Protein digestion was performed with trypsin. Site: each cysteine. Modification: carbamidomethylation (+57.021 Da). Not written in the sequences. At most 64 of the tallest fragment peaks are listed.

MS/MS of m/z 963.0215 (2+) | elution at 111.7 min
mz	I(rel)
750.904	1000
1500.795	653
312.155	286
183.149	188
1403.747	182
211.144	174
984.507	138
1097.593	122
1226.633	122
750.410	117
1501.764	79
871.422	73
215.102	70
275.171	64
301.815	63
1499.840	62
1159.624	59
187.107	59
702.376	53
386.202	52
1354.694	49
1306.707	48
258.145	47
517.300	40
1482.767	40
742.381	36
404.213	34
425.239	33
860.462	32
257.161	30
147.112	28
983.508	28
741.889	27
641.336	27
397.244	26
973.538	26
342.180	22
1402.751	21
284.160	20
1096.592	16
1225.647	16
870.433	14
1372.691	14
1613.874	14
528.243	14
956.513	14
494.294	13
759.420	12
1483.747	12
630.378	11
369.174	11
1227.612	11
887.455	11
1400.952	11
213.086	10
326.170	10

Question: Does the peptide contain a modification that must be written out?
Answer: Yes (deamidation on Q9).

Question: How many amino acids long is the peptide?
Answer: Its length is 17 residues.

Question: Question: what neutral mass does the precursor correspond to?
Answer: Applying (m/z − 1.00728) × 2 yields 1924.028 Da.

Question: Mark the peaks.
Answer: 147.112 y1 +K | 275.171 y2 +Q | 404.213 y3 +E | 517.300 y4 +I | 630.378 y5 +I | 759.420 y6 +E | 860.462 y7 +T | 973.538 y8 +L | 1159.624 y10 +GQ[Deamidated] | 1306.707 y11 +F | 1403.747 y12 +P | 702.376 y12^2+ | 1500.795 y13 +P | 750.904 y13^2+ | 1613.874 y14 +L | 215.102 b2 +DV | 312.155 b3 +P | 425.239 b4 +L | 257.161 y2-18 | 258.145 y2-17 | 386.202 y3-18 | 956.513 y8-17 | 1482.767 y13-18 | 1483.747 y13-17 | 741.889 y13-18^2+ | 742.381 y13-17^2+ | 187.107 a2 | 284.160 a3 | 397.244 a4 | 183.149 int PL-28 | 211.144 int PL | 342.180 int PPF | 528.243 int PPFGQ[Deamidated]

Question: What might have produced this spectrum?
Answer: DVPLPPFGQ[Deamidated]LTEIIEQK [95%]

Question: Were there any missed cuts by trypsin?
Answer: No missed cleavages.

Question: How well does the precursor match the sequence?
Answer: The error is +4.7 ppm relative to the theoretical m/z of 963.0169.

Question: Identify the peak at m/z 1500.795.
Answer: The ion at m/z 1500.795 is y13, corresponding to the last 13 residues (PPFGQLTEIIEQK), charge 1+.

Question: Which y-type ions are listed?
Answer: y1, y2, y3, y4, y5, y6, y7, y8, y10, y11, y12, y13 and y14.